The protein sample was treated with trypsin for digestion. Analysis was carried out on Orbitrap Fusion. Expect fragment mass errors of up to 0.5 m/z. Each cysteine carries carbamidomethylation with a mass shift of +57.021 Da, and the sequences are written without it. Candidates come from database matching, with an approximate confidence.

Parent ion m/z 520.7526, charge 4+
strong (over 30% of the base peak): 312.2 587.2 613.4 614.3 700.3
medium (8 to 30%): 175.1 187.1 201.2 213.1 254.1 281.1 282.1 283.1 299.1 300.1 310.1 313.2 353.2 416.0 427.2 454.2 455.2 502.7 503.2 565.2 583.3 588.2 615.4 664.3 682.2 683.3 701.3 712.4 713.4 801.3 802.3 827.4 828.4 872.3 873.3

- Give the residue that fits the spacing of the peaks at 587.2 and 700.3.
  The distance between the peaks is 113.1, which fits the residue mass of leucine or isoleucine (L/I), 113.1.

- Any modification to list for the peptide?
  Nope.

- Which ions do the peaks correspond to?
  175.1 y1 +R
312.2 y2 +H
427.2 y3 +D
587.2 y4 +C
700.3 y5 +I
801.3 y6 +T
872.3 y7 +A
187.1 b2 +EG
300.1 b3 +I
827.4 b15(2+)
282.1 b3-H2O
588.2 y4+i
701.3 y5+i
802.3 y6+i
873.3 y7+i

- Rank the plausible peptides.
  * EGIVESTHQVQATICDHR, probability 99%